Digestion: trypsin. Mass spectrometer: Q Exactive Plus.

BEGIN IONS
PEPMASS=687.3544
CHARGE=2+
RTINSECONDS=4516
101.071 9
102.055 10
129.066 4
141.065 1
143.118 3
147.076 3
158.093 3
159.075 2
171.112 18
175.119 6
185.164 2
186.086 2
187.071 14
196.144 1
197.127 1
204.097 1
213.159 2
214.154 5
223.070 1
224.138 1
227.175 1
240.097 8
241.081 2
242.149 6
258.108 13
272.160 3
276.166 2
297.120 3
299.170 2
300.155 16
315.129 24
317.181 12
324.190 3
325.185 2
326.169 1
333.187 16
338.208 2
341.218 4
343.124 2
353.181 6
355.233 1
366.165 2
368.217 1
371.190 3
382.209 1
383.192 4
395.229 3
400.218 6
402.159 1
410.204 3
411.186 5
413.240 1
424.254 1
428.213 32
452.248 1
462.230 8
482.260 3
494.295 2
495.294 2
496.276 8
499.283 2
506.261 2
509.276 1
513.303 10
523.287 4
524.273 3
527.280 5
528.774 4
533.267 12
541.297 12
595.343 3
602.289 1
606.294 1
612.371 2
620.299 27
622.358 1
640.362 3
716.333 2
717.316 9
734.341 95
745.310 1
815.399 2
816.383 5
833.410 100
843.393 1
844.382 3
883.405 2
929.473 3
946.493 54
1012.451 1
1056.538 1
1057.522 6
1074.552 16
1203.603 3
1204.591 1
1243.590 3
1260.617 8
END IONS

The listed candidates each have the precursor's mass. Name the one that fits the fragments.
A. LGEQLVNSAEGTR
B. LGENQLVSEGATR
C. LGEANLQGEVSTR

LGEQLVNSAEGTR, option A.

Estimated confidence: 99%
Matched peaks:
* 175.119 = y1
* 276.166 = y2
* 333.187 = y3
* 462.230 = y4
* 533.267 = y5
* 620.299 = y6
* 734.341 = y7
* 833.410 = y8
* 946.493 = y9
* 1074.552 = y10
* 1203.603 = y11
* 1260.617 = y12
* 171.112 = b2
* 300.155 = b3
* 428.213 = b4
* 541.297 = b5
* 640.362 = b6
* 158.093 = y1-NH3
* 602.289 = y6-H2O
* 716.333 = y7-H2O
* 717.316 = y7-NH3
* 815.399 = y8-H2O
* 816.383 = y8-NH3
* 929.473 = y9-NH3
* 1056.538 = y10-H2O
* 1057.522 = y10-NH3
* 528.774 = y10-H2O++
* 1243.590 = y12-NH3
* 410.204 = b4-H2O
* 411.186 = b4-NH3
* 523.287 = b5-H2O
* 524.273 = b5-NH3
* 622.358 = b6-H2O
* 143.118 = a2
* 272.160 = a3
* 400.218 = a4
* 513.303 = a5
* 612.371 = a6
* 141.065 = int. SA-H2O
* 159.075 = int. SA
* 185.164 = int. LV-CO
* 187.071 = int. GE
* 213.159 = int. LV
* 214.154 = int. QL-CO
* 240.097 = int. EQ-H2O
* 242.149 = int. QL
* 258.108 = int. EQ
* 297.120 = int. GEQ-H2O
* 315.129 = int. GEQ
* 341.218 = int. QLV
* 353.181 = int. EQL-H2O
* 371.190 = int. EQL
* 402.159 = int. NSAE
* 101.071 = immonium Q
* 102.055 = immonium E